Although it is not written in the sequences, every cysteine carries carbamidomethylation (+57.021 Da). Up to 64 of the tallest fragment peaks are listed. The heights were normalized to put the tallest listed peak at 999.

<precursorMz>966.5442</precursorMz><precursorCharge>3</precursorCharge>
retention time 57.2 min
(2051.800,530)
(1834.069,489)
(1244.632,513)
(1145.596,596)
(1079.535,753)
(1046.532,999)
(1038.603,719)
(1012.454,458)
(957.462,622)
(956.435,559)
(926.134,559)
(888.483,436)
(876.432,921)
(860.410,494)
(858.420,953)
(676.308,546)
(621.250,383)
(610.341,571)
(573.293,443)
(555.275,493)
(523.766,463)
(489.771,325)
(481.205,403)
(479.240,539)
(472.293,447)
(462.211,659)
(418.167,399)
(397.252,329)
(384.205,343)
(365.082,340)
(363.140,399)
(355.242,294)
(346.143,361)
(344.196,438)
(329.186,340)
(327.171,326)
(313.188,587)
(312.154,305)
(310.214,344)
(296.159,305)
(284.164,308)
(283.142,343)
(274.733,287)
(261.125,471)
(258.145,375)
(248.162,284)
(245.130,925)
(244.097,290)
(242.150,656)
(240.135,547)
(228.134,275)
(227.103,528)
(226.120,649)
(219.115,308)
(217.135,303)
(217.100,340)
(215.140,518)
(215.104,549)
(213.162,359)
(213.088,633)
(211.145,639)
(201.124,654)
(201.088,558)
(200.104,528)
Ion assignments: 397.252 y3, 1038.603 y9, 363.140 b3, 462.211 b4, 676.308 b6, 876.432 b8, 1046.532 b10, 523.766 b10^2, 1145.596 b11, 573.293 b11^2, 1834.069 y18-H2O, 858.420 b8-H2O, 957.462 b9-H2O, 479.240 b9-H2O^2, 200.104 int AAG, 240.135 int SVA-H2O, 242.150 int AGL, 258.145 int SVA, 310.214 int PIV, 313.188 int AAGL
Likeliest peptide: (pyro)-QNHVVDISVAVSTAAGLITPIVFNAHIK
Estimated probability: 90%
Next best: none close
PTMs: cyclisation to pyroglutamate on the N-terminus; Chemical formula: C132H213N35O38; Intensity explained: 37%; Backbone bonds with an ion: 8 of 27; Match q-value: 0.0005; Source protein: Acetyltransferase component of pyruvate dehydrogenase complex (DLAT, A0A286Y2Z4); Location: 508-535; Taxon: Cavia porcellus; Precursor neutral mass: 2896.611 Da; Order not shown by the fragments: Q1-H3, V5-D6, I7-S8, V9-A10, S12-T19, P20-A25, H26-K28

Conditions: Organisms in this study: Rattus norvegicus and Cavia porcellus. Recorded for this sample: run type: fraction series; material: cochlea (whole tissue); health: healthy; extract: SDS-PAGE in-gel trypsin digest; fraction: gel slice 4. Digestion enzyme: trypsin. Which instrument and fragmentation? Q Exactive and HCD.